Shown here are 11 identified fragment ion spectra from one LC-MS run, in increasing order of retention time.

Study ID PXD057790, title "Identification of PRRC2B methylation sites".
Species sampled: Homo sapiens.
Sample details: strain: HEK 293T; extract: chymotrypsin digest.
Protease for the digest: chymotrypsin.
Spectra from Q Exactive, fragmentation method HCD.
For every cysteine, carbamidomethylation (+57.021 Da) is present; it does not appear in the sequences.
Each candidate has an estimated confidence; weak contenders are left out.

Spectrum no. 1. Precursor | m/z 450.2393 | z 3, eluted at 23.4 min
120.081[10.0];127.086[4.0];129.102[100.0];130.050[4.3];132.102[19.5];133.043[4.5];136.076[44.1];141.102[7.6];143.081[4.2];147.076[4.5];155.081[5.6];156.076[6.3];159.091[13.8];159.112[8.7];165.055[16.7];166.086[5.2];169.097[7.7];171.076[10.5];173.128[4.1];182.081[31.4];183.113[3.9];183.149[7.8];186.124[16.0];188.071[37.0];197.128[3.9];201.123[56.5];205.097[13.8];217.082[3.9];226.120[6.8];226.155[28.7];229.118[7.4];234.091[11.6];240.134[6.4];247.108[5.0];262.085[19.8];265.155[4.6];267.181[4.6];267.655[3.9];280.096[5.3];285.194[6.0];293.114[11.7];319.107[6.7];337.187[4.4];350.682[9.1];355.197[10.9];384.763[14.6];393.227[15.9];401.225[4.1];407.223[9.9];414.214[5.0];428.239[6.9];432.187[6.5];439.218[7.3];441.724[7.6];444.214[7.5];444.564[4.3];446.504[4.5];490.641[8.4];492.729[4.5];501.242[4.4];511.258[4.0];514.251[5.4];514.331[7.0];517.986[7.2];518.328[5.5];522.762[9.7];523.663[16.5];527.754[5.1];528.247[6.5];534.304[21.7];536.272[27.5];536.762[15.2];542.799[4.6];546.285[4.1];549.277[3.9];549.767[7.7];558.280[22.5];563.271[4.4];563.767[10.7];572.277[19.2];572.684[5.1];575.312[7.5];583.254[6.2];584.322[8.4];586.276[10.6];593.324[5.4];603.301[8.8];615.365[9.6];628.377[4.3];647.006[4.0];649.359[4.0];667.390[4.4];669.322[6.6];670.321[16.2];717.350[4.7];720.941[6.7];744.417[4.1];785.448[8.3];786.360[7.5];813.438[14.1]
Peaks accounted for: 182.081: y1 | 439.218: y3 | 536.272: y4 | 649.359: y5 | 546.285: b4 | 603.301: b5 | 350.682: b6(2+) | 813.438: b7 | 407.223: b7(2+) | 584.322: b10(2+) | 293.114: y2-18 | 586.276: b5-17 | 575.312: b10-18(2+) | 785.448: a7 | 444.564: parent-17(3+) | 133.043: immonium C(cam) | 136.076: immonium Y
Putative peptide: KRCTGPLPKEY, probability 0.99

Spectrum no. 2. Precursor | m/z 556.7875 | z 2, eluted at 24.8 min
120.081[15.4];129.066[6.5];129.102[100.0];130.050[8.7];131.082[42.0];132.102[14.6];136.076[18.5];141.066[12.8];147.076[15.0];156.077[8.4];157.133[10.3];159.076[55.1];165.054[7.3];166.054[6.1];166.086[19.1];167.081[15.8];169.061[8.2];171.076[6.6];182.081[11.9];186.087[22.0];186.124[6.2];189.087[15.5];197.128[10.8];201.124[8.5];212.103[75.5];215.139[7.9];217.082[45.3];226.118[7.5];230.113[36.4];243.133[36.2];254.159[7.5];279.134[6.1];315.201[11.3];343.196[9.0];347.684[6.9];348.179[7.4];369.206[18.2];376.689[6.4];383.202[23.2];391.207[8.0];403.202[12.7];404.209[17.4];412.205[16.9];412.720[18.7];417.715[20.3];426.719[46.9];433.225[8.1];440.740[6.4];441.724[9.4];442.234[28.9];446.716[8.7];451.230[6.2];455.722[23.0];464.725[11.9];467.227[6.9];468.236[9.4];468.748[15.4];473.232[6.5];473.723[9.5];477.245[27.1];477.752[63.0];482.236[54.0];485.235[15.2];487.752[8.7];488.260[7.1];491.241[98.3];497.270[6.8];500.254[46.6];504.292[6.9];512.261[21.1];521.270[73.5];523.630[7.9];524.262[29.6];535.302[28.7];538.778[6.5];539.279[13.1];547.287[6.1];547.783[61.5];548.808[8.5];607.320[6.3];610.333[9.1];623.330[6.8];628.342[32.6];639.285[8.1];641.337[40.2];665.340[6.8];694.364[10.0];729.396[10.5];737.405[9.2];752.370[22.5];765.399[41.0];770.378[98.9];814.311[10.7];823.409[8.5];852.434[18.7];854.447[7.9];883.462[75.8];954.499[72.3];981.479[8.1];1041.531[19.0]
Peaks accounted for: 132.102: y1 | 348.179: y3 | 485.235: y4 | 641.337: y5 | 770.378: y6 | 883.462: y7 | 442.234: y7(2+) | 954.499: y8 | 477.752: y8(2+) | 1041.531: y9 | 521.270: y9(2+) | 159.076: b2 | 230.113: b3 | 343.196: b4 | 628.342: b6 | 765.399: b7 | 383.202: b7(2+) | 852.434: b8 | 426.719: b8(2+) | 981.479: b9 | 491.241: b9(2+) | 243.133: y2-18 | 467.227: y4-18 | 623.330: y5-18 | 752.370: y6-18 | 376.689: y6-18(2+) | 433.225: y7-18(2+) | 468.748: y8-18(2+) | 512.261: y9-18(2+) | 141.066: b2-18 | 212.103: b3-18 | 610.333: b6-18 | 417.715: b8-18(2+) | 482.236: b9-18(2+) | 131.082: a2 | 315.201: a4 | 737.405: a7 | 547.783: parent-18(2+) | 189.087: int(SE-28) | 217.082: int(SE)
Putative peptide: ASALERHSEL, probability 0.99

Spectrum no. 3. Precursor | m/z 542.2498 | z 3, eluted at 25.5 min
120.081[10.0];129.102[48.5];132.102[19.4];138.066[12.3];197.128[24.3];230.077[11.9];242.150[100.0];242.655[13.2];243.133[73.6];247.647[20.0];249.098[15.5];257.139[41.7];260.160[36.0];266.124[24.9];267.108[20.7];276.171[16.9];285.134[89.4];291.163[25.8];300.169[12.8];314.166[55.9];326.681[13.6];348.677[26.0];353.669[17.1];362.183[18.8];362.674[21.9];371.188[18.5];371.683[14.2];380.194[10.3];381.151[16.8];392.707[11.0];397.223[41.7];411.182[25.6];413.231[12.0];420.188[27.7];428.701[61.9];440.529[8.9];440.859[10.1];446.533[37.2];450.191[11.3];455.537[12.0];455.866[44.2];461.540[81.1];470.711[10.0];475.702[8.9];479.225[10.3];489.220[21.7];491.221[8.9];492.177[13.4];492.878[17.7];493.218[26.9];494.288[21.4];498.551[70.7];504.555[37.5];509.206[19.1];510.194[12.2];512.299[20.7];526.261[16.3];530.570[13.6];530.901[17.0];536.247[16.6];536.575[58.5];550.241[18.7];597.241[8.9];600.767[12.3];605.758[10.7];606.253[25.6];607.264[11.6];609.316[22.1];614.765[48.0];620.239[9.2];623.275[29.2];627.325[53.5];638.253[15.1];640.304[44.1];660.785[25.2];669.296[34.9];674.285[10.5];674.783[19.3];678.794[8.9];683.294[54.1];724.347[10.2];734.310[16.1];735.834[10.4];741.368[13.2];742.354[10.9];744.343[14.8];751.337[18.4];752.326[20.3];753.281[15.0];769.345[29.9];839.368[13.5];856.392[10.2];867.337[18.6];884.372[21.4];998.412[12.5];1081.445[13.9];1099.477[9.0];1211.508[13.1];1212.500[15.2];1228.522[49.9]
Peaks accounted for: 132.102: y1 | 260.160: y2 | 397.223: y3 | 526.261: y4 | 640.304: y5 | 769.345: y6 | 884.372: y7 | 998.412: y8 | 1212.500: y10 | 744.343: y12(2+) | 285.134: b2 | 413.231: b3 | 512.299: b4 | 627.325: b5 | 314.166: b5(2+) | 741.368: b6 | 371.188: b6(2+) | 856.392: b7 | 428.701: b7(2+) | 493.218: b8(2+) | 1099.477: b9 | 550.241: b9(2+) | 1228.522: b10 | 614.765: b10(2+) | 683.294: b11(2+) | 242.150: y2-18 | 243.133: y2-17 | 380.194: y3-17 | 623.275: y5-17 | 751.337: y6-18 | 752.326: y6-17 | 867.337: y7-17 | 735.834: y12-17(2+) | 494.288: b4-18 | 247.647: b4-18(2+) | 609.316: b5-18 | 724.347: b6-17 | 362.183: b6-18(2+) | 362.674: b6-17(2+) | 839.368: b7-17 | 420.188: b7-17(2+) | 1211.508: b10-17 | 605.758: b10-18(2+) | 606.253: b10-17(2+) | 674.285: b11-18(2+) | 674.783: b11-17(2+) | 257.139: a2 | 536.247: parent-18(3+) | 536.575: parent-17(3+) | 230.077: int(DN) | 249.098: int(EH-18) | 266.124: int(HQ) | 267.108: int(EH) | 276.171: int(FK) | 381.151: int(NEH) | 509.206: int(NEHQ) | 510.194: int(ENEH) | 120.081: immonium F
Putative peptide: HFKVDNDENEHQL, probability 0.99

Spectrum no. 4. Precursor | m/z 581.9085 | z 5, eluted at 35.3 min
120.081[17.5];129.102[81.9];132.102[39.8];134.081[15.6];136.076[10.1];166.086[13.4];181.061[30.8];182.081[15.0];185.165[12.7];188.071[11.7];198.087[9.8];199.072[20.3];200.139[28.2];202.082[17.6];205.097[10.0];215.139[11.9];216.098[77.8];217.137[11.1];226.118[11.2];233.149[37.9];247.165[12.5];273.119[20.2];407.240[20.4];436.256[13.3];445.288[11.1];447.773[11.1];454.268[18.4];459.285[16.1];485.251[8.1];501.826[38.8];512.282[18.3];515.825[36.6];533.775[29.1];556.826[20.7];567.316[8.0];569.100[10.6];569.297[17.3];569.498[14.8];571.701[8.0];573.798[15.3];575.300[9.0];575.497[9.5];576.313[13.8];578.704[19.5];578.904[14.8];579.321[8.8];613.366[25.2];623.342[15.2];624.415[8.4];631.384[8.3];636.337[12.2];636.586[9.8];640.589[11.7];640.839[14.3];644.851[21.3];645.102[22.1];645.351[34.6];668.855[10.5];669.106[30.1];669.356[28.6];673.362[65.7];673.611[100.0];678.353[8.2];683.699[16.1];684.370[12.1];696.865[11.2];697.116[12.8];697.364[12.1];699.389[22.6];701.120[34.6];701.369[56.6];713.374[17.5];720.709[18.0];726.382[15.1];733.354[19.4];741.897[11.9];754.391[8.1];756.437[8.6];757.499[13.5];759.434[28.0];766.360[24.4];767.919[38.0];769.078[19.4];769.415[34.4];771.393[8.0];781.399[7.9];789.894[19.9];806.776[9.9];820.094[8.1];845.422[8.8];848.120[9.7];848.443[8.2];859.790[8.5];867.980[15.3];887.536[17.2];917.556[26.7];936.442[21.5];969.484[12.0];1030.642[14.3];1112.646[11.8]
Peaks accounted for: 132.102: y1 | 233.149: y2 | 631.384: y5 | 759.434: y6 | 887.536: y7 | 1112.646: y9 | 556.826: y9(2+) | 613.366: y10(2+) | 699.389: y12(2+) | 767.919: y13(2+) | 512.282: y13(3+) | 867.980: y15(2+) | 645.351: y17(3+) | 683.699: y18(3+) | 726.382: y19(3+) | 769.078: y20(3+) | 806.776: y21(3+) | 216.098: b2 | 215.139: y2-18 | 198.087: b2-18 | 199.072: b2-17 | 273.119: int(NSA) | 769.415: y20(3+) M+1
Putative peptide: SQNSAIKQDAQSLHGDIPQKQREITL, probability 0.99

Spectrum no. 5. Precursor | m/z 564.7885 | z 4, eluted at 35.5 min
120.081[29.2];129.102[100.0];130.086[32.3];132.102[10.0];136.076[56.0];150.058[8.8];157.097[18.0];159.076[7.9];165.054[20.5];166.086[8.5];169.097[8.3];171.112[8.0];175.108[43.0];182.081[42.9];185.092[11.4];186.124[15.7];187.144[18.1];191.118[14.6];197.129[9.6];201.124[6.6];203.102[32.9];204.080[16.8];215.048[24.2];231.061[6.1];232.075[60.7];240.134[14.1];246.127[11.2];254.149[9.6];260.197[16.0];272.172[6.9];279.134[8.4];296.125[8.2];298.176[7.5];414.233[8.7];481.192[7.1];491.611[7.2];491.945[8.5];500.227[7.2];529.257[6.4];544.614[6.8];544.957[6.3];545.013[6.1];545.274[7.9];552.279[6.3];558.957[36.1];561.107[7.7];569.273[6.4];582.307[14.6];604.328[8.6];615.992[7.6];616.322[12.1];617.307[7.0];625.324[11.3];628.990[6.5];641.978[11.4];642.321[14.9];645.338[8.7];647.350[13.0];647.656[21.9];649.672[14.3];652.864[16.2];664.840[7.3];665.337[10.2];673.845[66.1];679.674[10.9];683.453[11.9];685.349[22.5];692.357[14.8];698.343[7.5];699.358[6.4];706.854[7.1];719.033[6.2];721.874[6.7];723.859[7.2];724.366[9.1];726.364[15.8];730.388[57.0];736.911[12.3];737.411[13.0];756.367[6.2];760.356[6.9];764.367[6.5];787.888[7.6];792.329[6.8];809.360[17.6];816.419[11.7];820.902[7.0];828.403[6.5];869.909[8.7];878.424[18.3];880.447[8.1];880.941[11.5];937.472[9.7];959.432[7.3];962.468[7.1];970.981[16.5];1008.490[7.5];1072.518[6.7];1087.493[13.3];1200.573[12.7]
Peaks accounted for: 182.081: y1 | 809.360: y6 | 1008.490: y8 | 706.854: y11(2+) | 764.367: y12(2+) | 820.902: y13(2+) | 878.424: y14(2+) | 970.981: y16(2+) | 647.656: y16(3+) | 685.349: y17(3+) | 719.033: y18(3+) | 203.102: b2 | 649.672: b17(3+) | 692.357: b18(3+) | 792.329: y6-17 | 698.343: y11-17(2+) | 869.909: y14-17(2+) | 962.468: y16-17(2+) | 185.092: b2-18 | 298.176: b3-18 | 175.108: a2 | 414.233: int(IGKD) | 500.227: int(PRMD) | 120.081: immonium F | 136.076: immonium Y
Putative peptide: TTIGKDLDFEKAKPRMDQY, probability 0.99

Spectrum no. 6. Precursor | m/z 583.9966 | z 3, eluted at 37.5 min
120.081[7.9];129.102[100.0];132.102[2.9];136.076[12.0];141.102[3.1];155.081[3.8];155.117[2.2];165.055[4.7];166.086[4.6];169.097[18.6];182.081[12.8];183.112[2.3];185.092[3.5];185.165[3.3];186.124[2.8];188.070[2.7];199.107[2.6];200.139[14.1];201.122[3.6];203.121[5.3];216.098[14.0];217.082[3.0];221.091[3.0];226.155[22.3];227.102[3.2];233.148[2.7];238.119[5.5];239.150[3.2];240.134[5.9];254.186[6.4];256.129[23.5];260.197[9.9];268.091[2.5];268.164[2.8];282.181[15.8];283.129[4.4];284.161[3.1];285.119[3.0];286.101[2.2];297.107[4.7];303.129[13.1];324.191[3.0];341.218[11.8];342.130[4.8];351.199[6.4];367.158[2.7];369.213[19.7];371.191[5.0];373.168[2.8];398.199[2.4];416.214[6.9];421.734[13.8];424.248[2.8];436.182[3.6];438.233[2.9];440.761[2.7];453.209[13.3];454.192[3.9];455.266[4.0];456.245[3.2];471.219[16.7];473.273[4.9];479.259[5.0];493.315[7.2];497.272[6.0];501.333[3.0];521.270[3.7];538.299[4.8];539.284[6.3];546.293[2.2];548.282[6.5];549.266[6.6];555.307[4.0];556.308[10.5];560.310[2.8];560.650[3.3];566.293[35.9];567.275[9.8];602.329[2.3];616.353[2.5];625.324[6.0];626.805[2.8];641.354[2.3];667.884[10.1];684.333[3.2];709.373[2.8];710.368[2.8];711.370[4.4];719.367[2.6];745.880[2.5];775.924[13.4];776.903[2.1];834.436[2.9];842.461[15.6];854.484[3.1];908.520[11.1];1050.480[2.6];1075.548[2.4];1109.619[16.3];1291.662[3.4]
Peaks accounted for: 132.102: y1 | 260.197: y2 | 842.461: y7 | 421.734: y7(2+) | 1109.619: y10 | 555.307: y10(2+) | 667.884: y12(2+) | 775.924: y14(2+) | 200.139: b2 | 416.214: b4 | 908.520: b9 | 625.324: b12(2+) | 183.112: b2-17 | 398.199: b4-18
Putative peptide: AKSEPKPGLPEDLQKL, probability 0.90

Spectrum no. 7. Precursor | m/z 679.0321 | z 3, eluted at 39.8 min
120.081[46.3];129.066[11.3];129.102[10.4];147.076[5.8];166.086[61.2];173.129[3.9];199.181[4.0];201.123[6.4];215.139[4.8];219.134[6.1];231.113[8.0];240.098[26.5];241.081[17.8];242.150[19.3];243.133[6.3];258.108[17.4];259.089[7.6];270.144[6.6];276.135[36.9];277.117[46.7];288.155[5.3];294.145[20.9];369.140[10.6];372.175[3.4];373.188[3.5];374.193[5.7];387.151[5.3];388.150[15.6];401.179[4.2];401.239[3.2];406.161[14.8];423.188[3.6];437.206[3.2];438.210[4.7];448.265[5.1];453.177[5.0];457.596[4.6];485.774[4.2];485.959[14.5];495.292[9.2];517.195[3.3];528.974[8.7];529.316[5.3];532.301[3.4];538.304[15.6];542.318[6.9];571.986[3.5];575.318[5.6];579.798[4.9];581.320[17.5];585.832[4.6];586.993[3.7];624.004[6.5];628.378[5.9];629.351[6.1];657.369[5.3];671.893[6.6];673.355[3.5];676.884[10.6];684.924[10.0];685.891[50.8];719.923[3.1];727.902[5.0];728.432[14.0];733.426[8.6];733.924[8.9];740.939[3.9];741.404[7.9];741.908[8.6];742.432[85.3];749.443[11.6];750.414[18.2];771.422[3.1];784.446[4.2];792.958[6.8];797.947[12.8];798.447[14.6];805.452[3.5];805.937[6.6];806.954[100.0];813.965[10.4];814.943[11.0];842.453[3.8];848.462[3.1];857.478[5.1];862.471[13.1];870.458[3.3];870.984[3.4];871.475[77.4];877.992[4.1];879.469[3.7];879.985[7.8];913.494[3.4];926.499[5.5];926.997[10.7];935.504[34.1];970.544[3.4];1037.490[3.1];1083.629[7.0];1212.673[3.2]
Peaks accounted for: 166.086: y1 | 294.145: y2 | 423.188: y3 | 401.179: b3 | 657.369: b5 | 842.453: b7 | 970.544: b8 | 485.774: b8(2+) | 1083.629: b9 | 542.318: b9(2+) | 585.832: b10(2+) | 629.351: b11(2+) | 685.891: b12(2+) | 742.432: b13(2+) | 806.954: b14(2+) | 871.475: b15(2+) | 935.504: b16(2+) | 276.135: y2-18 | 277.117: y2-17 | 406.161: y3-17 | 676.884: b12-18(2+) | 733.426: b13-18(2+) | 733.924: b13-17(2+) | 797.947: b14-18(2+) | 798.447: b14-17(2+) | 862.471: b15-18(2+) | 926.499: b16-18(2+) | 926.997: b16-17(2+) | 373.188: a3 | 673.355: parent-17(3+) | 173.129: int(IS-28) | 201.123: int(IS) | 215.139: int(LE-28) | 240.098: int(EQ-18) | 243.133: int(LE) | 258.108: int(EQ) | 270.144: int(ISS-18) | 288.155: int(ISS) | 369.140: int(EEQ-18) | 372.175: int(LEE) | 387.151: int(EEQ) | 401.239: int(ISSL) | 120.081: immonium F
Putative peptide: DERKKNAKISSLLEEQF, probability 0.99

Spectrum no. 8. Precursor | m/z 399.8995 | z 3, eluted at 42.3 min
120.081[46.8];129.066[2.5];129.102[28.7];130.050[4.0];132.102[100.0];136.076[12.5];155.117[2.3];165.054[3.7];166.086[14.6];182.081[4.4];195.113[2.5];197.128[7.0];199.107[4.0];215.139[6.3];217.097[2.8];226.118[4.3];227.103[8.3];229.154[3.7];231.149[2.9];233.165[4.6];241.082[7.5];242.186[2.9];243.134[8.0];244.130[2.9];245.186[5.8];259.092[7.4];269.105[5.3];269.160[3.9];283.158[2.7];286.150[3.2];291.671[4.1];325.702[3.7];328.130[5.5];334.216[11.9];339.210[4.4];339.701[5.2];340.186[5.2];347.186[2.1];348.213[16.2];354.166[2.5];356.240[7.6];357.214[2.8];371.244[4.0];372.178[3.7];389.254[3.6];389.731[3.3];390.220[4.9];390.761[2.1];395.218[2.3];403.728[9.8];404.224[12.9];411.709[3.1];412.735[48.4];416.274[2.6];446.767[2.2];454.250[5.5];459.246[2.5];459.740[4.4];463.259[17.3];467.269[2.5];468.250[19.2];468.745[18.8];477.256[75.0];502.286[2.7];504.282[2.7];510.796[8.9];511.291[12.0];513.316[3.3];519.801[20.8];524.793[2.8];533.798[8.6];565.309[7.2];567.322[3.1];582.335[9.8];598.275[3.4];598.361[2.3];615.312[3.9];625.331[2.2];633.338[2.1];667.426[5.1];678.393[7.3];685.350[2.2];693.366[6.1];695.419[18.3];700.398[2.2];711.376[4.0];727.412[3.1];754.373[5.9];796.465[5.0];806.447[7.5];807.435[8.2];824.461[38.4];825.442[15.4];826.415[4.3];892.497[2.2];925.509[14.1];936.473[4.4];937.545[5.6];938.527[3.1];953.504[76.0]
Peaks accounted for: 132.102: y1 | 245.186: y2 | 356.240: b3 | 582.335: b5 | 291.671: b5(2+) | 695.419: b6 | 348.213: b6(2+) | 824.461: b7 | 412.735: b7(2+) | 953.504: b8 | 477.256: b8(2+) | 533.798: b9(2+) | 339.210: b3-17 | 565.309: b5-17 | 283.158: b5-17(2+) | 678.393: b6-17 | 339.701: b6-17(2+) | 806.447: b7-18 | 807.435: b7-17 | 403.728: b7-18(2+) | 404.224: b7-17(2+) | 936.473: b8-17 | 468.250: b8-18(2+) | 468.745: b8-17(2+) | 524.793: b9-18(2+) | 667.426: a6 | 796.465: a7 | 925.509: a8 | 199.107: int(PE-28) | 215.139: int(EL-28) | 227.103: int(PE) | 241.082: int(EE-18) | 243.134: int(EL) | 259.092: int(EE) | 340.186: int(PEL) | 354.166: int(ELE-18) | 372.178: int(ELE) | 598.275: int(PELEE)
Putative peptide: KARPELEELL, probability 0.99

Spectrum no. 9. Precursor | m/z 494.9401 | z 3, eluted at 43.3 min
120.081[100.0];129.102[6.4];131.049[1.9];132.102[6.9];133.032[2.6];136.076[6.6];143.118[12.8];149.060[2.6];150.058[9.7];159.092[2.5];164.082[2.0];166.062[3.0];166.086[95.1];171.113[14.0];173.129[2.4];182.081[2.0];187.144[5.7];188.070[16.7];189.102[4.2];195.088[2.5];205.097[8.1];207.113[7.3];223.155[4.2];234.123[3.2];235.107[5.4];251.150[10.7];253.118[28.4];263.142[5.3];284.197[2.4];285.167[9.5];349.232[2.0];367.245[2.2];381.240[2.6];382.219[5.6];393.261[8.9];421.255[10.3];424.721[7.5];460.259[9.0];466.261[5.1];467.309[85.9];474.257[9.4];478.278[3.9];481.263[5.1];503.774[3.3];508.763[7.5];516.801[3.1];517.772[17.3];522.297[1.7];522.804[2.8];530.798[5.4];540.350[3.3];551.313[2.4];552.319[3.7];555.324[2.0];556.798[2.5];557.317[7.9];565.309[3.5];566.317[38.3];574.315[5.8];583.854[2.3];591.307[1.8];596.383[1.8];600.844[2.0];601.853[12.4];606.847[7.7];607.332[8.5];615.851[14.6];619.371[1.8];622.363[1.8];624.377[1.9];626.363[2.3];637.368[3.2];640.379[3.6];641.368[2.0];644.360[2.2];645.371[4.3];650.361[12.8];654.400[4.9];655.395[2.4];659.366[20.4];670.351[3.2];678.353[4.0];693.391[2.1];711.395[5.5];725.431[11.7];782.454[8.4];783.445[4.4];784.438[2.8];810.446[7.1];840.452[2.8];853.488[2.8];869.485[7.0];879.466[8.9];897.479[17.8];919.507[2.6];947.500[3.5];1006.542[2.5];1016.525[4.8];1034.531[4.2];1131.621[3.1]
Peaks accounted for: 166.086: y1 | 253.118: y2 | 171.113: b2 | 284.197: b3 | 421.255: b4 | 478.278: b5 | 678.353: b7 | 466.261: b9(2+) | 522.804: b10(2+) | 1131.621: b11 | 566.317: b11(2+) | 615.851: b12(2+) | 659.366: b13(2+) | 235.107: y2-18 | 591.307: y11-18(2+) | 557.317: b11-18(2+) | 606.847: b12-18(2+) | 650.361: b13-18(2+) | 143.118: a2 | 393.261: a4 | 195.088: int(HG) | 223.155: int(LH-28) | 251.150: int(LH) | 367.245: int(PRI) | 640.379: int(PRISVS) | 120.081: immonium F
Putative peptide: AVLHGEAPRISVSF, probability 0.99

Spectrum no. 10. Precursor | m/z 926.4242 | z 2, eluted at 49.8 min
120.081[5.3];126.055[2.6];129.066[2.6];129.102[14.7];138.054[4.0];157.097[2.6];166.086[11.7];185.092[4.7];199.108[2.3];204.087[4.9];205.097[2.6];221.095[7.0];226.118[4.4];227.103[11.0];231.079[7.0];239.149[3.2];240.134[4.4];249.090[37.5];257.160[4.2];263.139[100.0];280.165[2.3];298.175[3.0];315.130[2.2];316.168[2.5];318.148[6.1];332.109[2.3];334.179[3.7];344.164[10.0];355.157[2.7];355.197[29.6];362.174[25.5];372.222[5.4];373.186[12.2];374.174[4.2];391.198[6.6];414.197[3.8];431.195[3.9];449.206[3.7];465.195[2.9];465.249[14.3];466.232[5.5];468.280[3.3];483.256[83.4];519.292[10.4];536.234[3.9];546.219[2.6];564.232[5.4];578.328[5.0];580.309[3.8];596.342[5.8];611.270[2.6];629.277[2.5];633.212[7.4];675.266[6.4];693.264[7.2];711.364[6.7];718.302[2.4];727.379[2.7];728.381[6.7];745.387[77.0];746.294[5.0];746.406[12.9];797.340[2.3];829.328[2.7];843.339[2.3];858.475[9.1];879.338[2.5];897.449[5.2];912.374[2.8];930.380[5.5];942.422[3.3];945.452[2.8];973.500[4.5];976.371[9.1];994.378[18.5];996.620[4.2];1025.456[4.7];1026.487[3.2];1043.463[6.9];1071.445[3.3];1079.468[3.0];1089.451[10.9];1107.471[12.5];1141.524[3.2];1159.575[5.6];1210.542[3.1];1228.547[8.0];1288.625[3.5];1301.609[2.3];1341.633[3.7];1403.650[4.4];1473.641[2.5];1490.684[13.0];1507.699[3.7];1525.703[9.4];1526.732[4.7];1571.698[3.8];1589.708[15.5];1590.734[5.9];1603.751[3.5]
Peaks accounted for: 166.086: y1 | 263.139: y2 | 391.198: y3 | 519.292: y4 | 745.387: y6 | 858.475: y7 | 973.500: y8 | 1159.575: y9 | 1288.625: y10 | 1403.650: y11 | 1490.684: y12 | 1603.751: y13 | 249.090: b2 | 362.174: b3 | 449.206: b4 | 564.232: b5 | 693.264: b6 | 994.378: b8 | 1107.471: b9 | 1589.708: b13 | 373.186: y3-18 | 374.174: y3-17 | 727.379: y6-18 | 1473.641: y12-17 | 185.092: b2-64 | 231.079: b2-18 | 298.175: b3-64 | 344.164: b3-18 | 431.195: b4-18 | 546.219: b5-18 | 629.277: b6-64 | 675.266: b6-18 | 930.380: b8-64 | 976.371: b8-18 | 1043.463: b9-64 | 1089.451: b9-18 | 1571.698: b13-18 | 221.095: a2 | 334.179: a3 | 536.234: a5 | 1079.468: a9 | 199.108: int(PE-28) | 226.118: int(QP) | 227.103: int(PE) | 257.160: int(KQ) | 332.109: int(SDE) | 355.197: int(PEK) | 468.280: int(IPEK) | 483.256: int(PEKQ) | 580.309: int(PEKQP) | 120.081: immonium F
Putative peptide: M(ox)TISDEWDIPEKQPF, probability 0.99

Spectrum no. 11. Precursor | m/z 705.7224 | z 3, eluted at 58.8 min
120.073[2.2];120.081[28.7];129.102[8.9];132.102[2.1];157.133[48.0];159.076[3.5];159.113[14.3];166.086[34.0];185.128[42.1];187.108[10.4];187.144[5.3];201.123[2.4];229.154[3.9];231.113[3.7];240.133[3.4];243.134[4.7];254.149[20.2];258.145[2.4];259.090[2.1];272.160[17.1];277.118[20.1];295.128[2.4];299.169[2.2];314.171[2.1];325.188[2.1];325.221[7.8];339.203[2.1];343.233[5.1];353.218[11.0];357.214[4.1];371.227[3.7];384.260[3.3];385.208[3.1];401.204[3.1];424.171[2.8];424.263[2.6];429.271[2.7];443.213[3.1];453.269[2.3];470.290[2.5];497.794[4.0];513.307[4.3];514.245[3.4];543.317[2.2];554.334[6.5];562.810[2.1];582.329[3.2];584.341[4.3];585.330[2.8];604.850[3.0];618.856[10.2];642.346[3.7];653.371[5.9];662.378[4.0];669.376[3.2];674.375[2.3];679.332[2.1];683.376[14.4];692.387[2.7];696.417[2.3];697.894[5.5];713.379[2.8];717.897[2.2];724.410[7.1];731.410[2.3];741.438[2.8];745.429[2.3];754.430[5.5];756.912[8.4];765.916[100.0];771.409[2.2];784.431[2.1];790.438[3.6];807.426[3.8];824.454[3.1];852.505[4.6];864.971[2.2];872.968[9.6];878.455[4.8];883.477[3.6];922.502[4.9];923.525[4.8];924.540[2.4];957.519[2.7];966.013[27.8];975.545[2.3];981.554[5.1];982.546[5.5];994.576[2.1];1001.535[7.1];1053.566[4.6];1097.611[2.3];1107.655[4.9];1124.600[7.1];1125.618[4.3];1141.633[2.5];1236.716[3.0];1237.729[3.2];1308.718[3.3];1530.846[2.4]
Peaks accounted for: 166.086: y1 | 295.128: y2 | 424.171: y3 | 679.332: y6 | 807.426: y7 | 878.455: y8 | 1530.846: y15 | 765.916: y15(2+) | 872.968: y17(2+) | 922.502: y18(2+) | 966.013: y19(2+) | 1001.535: y20(2+) | 185.128: b2 | 272.160: b3 | 371.227: b4 | 470.290: b5 | 585.330: b6 | 1308.718: b14 | 754.430: b16(2+) | 975.545: b20(2+) | 277.118: y2-18 | 756.912: y15-18(2+) | 957.519: y19-17(2+) | 254.149: b3-18 | 353.218: b4-18 | 745.429: b16-18(2+) | 157.133: a2 | 343.233: a4 | 159.076: int(AS) | 159.113: int(SV-28) | 187.108: int(SV) | 240.133: int(ASV-18) | 243.134: int(LE) | 258.145: int(ASV) | 259.090: int(EE) | 314.171: int(VVD) | 357.214: int(ASVV) | 384.260: int(KAAL) | 385.208: int(AALE) | 401.204: int(SVVD) | 443.213: int(ALEE) | 120.081: immonium F
Putative peptide: LASVVDPRVASAAAKAALEEF, probability 0.99